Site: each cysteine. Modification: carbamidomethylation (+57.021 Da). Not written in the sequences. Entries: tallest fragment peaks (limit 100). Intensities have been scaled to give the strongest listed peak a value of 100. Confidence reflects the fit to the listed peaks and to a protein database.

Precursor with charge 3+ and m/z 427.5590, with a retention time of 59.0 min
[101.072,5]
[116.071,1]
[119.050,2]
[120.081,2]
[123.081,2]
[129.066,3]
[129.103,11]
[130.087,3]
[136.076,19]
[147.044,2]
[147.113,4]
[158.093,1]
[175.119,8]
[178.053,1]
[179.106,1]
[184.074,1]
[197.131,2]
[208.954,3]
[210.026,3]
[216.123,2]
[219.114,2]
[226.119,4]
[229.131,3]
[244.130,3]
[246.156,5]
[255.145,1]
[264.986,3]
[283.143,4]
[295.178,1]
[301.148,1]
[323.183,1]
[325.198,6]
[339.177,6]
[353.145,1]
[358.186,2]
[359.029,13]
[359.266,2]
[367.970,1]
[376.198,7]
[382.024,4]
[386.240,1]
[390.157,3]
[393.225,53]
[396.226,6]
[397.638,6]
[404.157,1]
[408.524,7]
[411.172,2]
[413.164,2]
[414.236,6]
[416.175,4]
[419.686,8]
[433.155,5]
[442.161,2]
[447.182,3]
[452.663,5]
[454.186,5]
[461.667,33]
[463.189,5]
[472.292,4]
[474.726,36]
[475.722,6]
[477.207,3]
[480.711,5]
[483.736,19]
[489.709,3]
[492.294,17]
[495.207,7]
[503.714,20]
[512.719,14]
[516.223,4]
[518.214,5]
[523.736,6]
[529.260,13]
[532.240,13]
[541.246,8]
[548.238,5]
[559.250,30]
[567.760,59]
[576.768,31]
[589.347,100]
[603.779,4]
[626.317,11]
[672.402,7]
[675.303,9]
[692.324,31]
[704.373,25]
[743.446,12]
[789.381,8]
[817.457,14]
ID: YGDKIDPVFAR
Est. probability: 0.99
Modifications: none | Molecular formula: C59H89N15O17 | Theoretical neutral mass: 1279.6561 Da | Precursor error: -0.7 ppm | Matched intensity: 37% | Cleavages seen: 7 of 10 | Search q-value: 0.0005 | Neutral mass: 1279.655 Da | Stretches of unproven order: Y1-K4
Peak identities:
m/z 175.119: y1
m/z 246.156: y2
m/z 393.225: y3
m/z 492.294: y4
m/z 589.347: y5
m/z 295.178: y5 2+
m/z 704.373: y6
m/z 817.457: y7
m/z 692.324: b6
m/z 789.381: b7
m/z 158.093: y1-NH3
m/z 229.131: y2-NH3
m/z 376.198: y3-NH3
m/z 675.303: b6-NH3
m/z 301.148: internal GDK
m/z 414.236: internal GDKI
m/z 120.081: imm(F)
m/z 136.076: imm(Y)

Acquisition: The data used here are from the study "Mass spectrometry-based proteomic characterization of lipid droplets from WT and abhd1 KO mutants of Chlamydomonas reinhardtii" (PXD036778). The sample was obtained from Chlamydomonas reinhardtii. Conditions of this sample: material: isolated lipid droplets; treatment: nitrogen starvation; genotype: abhd1-2 knockout. Protease: trypsin. The instrument in this experiment was Q Exactive HF.